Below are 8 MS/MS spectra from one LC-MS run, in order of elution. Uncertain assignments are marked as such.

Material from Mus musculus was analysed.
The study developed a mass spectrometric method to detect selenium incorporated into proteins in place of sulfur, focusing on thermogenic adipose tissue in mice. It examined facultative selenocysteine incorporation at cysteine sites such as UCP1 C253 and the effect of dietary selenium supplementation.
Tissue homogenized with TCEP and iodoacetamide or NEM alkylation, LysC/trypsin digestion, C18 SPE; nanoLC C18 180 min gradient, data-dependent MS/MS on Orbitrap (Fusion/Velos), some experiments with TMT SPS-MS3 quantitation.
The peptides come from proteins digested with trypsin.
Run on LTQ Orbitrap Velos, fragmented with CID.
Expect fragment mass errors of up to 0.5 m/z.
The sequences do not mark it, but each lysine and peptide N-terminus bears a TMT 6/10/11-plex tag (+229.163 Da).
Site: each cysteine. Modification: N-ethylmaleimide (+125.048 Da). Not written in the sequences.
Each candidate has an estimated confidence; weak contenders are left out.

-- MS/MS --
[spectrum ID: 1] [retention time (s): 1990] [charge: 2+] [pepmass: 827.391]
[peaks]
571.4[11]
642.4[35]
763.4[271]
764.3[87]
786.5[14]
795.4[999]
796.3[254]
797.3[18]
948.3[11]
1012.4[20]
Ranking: {"CLAPM[Oxidation]MSEVM[Oxidation]R": "doubtful", "CLAPM[Oxidation]M[Oxidation]SEVMR": "doubtful", "CLAPMM[Oxidation]SEVM[Oxidation]R": "doubtful"}
Fragment assignments, taking the likeliest candidate: 1012.4 is y8; 571.4 is b2; 642.4 is b3

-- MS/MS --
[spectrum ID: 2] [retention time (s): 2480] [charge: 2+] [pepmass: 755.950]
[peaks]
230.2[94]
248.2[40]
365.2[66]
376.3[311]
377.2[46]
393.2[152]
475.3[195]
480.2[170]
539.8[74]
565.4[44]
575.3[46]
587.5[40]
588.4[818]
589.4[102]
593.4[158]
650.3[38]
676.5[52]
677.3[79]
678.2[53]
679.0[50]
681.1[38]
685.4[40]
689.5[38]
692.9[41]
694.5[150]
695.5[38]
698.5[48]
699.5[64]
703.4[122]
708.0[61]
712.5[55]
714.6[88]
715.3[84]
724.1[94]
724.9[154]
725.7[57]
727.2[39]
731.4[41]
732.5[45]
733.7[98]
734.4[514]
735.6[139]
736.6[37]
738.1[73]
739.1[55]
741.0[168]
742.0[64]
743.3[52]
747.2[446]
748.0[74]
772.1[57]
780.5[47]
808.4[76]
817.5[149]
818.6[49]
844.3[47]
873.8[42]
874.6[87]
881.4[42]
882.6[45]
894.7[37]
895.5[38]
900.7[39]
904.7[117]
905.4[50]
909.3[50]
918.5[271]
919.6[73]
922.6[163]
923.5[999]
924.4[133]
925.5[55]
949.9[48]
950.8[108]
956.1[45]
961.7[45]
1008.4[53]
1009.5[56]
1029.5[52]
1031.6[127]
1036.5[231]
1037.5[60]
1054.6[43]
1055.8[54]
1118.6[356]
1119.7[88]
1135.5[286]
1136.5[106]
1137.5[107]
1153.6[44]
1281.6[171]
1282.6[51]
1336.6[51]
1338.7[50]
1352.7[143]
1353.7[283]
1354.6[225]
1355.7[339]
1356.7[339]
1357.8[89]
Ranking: {"YSLTNDIVK": "confident"}
Monoisotopic mass: 1509.8808 Da
Cleavages seen: 8 of 8
Fragment assignments: 376.3 is y1; 475.3 is y2; 588.4 is y3; 703.4 is y4; 817.5 is y5; 918.5 is y6; 1031.6 is y7; 1118.6 is y8; 393.2 is b1; 480.2 is b2; 593.4 is b3; 694.5 is b4; 808.4 is b5; 923.5 is b6; 1036.5 is b7; 1135.5 is b8; 685.4 is y4-H2O; 575.3 is b3-H2O; 905.4 is b6-H2O; 365.2 is a1; 565.4 is a3; 780.5 is a5; 895.5 is a6; 747.2 is precursor-H2O++; 377.2 is y1 isotope; 589.4 is y3 isotope; 695.5 is b4 isotope; 818.6 is y5 isotope; 919.6 is y6 isotope; 924.4 is b6 isotope; 1037.5 is b7 isotope; 1119.7 is y8 isotope; 1136.5 is b8 isotope

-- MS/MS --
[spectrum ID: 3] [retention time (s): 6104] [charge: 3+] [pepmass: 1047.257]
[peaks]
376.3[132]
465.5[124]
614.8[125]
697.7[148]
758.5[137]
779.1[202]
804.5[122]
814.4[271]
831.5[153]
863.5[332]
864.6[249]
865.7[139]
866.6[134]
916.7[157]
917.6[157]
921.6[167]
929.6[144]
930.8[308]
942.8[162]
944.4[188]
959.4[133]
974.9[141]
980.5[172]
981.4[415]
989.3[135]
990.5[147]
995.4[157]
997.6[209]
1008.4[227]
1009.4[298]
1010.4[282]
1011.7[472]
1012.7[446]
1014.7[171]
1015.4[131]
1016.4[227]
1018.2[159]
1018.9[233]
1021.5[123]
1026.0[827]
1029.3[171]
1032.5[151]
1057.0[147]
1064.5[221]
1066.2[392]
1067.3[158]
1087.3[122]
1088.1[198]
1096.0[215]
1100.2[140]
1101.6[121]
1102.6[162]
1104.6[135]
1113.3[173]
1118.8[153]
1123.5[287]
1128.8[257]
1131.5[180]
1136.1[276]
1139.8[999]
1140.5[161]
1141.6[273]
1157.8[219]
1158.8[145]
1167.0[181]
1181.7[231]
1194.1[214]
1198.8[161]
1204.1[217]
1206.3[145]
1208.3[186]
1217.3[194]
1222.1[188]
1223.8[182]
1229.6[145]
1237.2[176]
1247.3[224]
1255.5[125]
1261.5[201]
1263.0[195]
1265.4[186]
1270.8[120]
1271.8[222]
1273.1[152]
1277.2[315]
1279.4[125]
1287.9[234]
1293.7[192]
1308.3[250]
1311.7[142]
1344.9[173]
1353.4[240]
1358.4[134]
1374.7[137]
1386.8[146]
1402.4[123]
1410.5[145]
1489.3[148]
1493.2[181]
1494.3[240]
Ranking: {"INKDWLEGTSQGATGIFPGSFVK": "fairly confident"}
Monoisotopic mass: 3138.7322 Da
Cleavages seen: 7 of 22
From protein: Neutrophil cytosol factor 4 (Ncf4, P97369)
Fragment assignments: 376.3 is y1; 1123.5 is y8; 814.4 is b3; 929.6 is b4; 614.8 is b6++; 758.5 is b9++; 980.5 is b14++; 863.5 is y6 or y15++

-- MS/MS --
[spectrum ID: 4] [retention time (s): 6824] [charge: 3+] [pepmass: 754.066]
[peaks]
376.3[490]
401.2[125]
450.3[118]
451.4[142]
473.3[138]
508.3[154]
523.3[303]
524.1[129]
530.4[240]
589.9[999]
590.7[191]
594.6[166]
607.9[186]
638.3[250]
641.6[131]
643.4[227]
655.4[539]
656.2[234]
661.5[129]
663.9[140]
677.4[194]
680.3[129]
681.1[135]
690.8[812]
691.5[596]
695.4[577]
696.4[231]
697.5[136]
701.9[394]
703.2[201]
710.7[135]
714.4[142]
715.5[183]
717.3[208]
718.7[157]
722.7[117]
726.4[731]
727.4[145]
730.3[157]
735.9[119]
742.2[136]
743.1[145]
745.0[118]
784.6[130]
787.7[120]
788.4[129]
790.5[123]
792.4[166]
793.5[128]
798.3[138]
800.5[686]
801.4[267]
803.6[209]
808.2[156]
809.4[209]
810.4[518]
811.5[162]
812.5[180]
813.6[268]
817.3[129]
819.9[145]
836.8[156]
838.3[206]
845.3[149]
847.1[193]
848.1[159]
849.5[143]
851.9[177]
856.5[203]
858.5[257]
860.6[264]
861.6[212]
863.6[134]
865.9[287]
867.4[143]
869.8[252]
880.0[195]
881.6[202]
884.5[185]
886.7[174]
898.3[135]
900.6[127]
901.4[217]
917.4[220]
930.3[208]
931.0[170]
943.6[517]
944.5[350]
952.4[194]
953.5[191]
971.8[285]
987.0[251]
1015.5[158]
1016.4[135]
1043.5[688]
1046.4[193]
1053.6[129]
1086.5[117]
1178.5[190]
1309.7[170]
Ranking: {"ASVTESLEQCGSALELLR": "fairly confident"}
Monoisotopic mass: 2259.1620 Da
Cleavages seen: 11 of 17
From protein: Nesprin-2 (Syne2, Q6ZWQ0)
Fragment assignments: 401.2 is y3; 530.4 is y4; 643.4 is y5; 714.4 is y6; 858.5 is y8; 1086.5 is y9; 607.9 is y10++; 717.3 is b5; 917.4 is b7; 701.9 is b10++; 809.4 is b13++; 865.9 is b14++; 987.0 is b16++; 1043.5 is b17++; 800.5 is b13-H2O++

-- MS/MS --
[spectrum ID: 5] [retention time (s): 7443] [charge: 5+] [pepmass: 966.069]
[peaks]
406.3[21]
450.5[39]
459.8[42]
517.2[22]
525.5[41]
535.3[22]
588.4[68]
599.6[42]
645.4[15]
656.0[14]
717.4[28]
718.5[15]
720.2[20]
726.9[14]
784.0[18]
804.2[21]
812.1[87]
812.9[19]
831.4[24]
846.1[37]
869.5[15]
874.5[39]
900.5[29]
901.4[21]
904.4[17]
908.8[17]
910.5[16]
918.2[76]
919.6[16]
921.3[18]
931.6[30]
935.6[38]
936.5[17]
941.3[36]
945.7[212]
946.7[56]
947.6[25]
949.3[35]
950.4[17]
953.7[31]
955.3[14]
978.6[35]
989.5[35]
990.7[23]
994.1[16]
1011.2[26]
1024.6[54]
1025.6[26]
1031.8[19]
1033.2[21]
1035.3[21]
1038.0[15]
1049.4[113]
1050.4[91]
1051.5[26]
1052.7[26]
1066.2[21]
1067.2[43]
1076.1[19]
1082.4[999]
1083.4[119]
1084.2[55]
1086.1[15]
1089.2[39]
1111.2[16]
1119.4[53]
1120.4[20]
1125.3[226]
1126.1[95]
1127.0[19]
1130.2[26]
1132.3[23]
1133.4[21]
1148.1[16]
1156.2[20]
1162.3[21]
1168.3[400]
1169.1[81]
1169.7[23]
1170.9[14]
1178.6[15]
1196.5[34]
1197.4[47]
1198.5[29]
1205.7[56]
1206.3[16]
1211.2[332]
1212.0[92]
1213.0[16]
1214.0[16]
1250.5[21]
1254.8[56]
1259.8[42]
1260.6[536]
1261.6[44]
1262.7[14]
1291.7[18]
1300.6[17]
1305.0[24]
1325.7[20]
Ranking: {"NMIENSMFEEEPDVVDLAKEPCLHPLEPDEVEYEPR": "fairly confident"}
Monoisotopic mass: 4825.2855 Da
Cleavages seen: 7 of 35
From protein: Leucyl-cystinyl aminopeptidase (Lnpep, Q8C129)
Fragment assignments: 1082.4 is y25+++; 1125.3 is y26+++; 1211.2 is y28+++; 717.4 is b4; 831.4 is b5; 918.2 is b6; 1049.4 is b7; 1196.5 is b8; 718.5 is b4 isotope; 1050.4 is b7 isotope

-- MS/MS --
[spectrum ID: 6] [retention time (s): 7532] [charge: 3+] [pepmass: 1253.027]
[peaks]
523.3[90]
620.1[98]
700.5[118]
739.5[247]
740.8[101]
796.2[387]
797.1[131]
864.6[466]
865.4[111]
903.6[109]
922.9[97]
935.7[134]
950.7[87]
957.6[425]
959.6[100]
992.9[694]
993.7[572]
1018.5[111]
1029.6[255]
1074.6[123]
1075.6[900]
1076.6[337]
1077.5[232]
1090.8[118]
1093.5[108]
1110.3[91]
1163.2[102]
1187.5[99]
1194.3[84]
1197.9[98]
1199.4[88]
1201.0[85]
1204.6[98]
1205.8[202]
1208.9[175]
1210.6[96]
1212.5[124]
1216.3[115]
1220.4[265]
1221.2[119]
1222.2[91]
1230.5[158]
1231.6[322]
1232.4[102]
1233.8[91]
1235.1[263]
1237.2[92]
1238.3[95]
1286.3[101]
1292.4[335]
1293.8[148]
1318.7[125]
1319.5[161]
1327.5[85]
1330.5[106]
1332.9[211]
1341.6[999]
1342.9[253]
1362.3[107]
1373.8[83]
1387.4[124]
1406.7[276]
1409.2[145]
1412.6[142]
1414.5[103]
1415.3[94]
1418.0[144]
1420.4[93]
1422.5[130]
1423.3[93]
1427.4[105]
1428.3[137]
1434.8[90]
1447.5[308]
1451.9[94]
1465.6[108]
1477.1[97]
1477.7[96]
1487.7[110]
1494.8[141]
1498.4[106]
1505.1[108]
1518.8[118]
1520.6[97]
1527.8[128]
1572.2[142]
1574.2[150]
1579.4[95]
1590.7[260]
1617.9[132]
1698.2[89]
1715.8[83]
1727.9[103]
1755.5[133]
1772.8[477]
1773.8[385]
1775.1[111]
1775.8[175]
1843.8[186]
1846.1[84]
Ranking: {"VVEKDSDVFLHWAPVEEAGDPTQILFK": "confident"}
Monoisotopic mass: 3756.0383 Da
Cleavages seen: 13 of 26
From protein: TBC1 domain family member 17 (Tbc1d17, Q8BYH7)
Fragment assignments: 523.3 is y2; 1075.6 is y7; 1318.7 is y10; 1447.5 is y11; 1772.8 is y14; 1843.8 is y15; 1422.5 is y23++; 1029.6 is b5; 1231.6 is b7; 1330.5 is b8; 1477.7 is b9; 739.5 is b9++; 1590.7 is b10; 796.2 is b10++; 1727.9 is b11; 864.6 is b11++; 957.6 is b12++; 992.9 is b13++; 1220.4 is b17++; 1341.6 is b20++; 1617.9 is b25++; 1076.6 is y7 isotope; 1773.8 is y14 isotope

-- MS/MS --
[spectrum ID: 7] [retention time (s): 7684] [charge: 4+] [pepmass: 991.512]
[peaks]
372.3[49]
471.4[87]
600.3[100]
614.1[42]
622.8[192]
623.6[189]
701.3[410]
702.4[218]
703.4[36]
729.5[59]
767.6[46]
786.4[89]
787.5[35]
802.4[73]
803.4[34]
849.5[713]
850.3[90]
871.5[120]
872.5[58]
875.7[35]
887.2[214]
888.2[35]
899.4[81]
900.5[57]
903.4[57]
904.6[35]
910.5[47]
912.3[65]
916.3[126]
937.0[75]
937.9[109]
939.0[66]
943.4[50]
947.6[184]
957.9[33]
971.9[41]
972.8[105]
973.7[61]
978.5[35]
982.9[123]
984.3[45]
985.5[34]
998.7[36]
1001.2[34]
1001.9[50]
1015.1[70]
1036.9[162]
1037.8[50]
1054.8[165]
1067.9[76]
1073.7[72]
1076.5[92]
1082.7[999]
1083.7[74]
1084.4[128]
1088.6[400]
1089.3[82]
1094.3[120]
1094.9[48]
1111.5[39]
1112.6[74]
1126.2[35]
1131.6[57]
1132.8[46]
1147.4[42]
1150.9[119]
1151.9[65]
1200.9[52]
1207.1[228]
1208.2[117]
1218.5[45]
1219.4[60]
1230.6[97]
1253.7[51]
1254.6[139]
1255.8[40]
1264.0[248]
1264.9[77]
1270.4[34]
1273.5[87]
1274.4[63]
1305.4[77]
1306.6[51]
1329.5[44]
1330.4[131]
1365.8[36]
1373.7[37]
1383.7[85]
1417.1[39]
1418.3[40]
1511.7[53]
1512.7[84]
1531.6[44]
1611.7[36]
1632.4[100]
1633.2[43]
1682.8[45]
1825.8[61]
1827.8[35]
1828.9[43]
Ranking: {"SAVLISSKPGCFVAGADINMLSSCTTPQEATR": "confident"}
Monoisotopic mass: 3961.9993 Da
Cleavages seen: 13 of 31
From protein: Trifunctional enzyme subunit alpha, mitochondrial (Hadha, Q8BMS1)
Fragment assignments: 701.3 is y6; 802.4 is y7; 903.4 is y8; 1131.6 is y9; 1218.5 is y10; 1305.4 is y11; 1084.4 is y27+++; 600.3 is b4; 622.8 is b8++; 1036.9 is b16++; 1094.3 is b17++; 1150.9 is b18++; 1273.5 is b20++; 972.8 is b14++ or y17-H2O++; 702.4 is y6 isotope; 803.4 is y7 isotope; 904.6 is y8 isotope; 1306.6 is y11 isotope

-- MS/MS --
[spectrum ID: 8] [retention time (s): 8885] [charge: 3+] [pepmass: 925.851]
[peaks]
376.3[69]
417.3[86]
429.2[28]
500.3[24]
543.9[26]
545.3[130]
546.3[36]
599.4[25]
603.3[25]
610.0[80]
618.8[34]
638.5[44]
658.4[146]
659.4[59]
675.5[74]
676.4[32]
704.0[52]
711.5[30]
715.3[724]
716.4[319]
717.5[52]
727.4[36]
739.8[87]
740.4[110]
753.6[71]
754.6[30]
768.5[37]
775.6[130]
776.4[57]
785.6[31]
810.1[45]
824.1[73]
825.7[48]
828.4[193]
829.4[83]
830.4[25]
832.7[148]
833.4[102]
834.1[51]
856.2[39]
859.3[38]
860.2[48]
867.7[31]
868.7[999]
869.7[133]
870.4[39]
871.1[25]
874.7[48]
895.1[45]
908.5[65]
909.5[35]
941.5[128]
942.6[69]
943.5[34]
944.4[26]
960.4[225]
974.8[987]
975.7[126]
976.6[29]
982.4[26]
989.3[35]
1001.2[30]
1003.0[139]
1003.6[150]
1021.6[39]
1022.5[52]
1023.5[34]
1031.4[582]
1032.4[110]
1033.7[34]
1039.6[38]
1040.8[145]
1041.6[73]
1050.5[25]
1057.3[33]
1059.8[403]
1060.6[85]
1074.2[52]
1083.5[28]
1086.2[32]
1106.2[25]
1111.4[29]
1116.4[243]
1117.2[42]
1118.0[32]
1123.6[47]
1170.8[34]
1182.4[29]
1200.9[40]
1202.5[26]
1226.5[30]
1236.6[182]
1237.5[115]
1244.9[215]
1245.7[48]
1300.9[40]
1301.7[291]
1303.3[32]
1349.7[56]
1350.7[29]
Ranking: {"FLGGTTDTTILEADAVLLGLQEIR": "confident"}
Monoisotopic mass: 2774.5269 Da
Cleavages seen: 16 of 23
From protein: Small ribosomal subunit protein bS1m (Mrps28, Q9CY16)
Fragment assignments: 417.3 is y3; 545.3 is y4; 658.4 is y5; 715.3 is y6; 828.4 is y7; 941.5 is y8; 1040.8 is y9; 1022.5 is b8; 1123.6 is b9; 1236.6 is b10; 1349.7 is b11; 739.8 is b12++; 775.6 is b13++; 832.7 is b14++; 868.7 is b15++; 974.8 is b17++; 1031.4 is b18++; 1059.8 is b19++; 1116.4 is b20++; 1244.9 is b22++; 1301.7 is b23++; 546.3 is y4 isotope; 659.4 is y5 isotope; 716.4 is y6 isotope; 829.4 is y7 isotope; 942.6 is y8 isotope; 1041.6 is y9 isotope; 1237.5 is b10 isotope; 1350.7 is b11 isotope